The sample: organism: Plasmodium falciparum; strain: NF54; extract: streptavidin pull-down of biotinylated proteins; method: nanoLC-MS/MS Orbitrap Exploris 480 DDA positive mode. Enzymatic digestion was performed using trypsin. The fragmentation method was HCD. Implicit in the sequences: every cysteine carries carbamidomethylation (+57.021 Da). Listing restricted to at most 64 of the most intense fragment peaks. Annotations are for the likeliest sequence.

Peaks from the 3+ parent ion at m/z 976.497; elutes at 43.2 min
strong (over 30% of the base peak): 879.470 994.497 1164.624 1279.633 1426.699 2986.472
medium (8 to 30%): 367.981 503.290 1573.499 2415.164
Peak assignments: 503.290 = y4, 879.470 = y7, 994.497 = y8, 1279.633 = y11, 1426.699 = y12
ID: VLSSSAQATIEVDSLFDGIDYNVNITR [uncertain]
Neutral mass: 2926.469 Da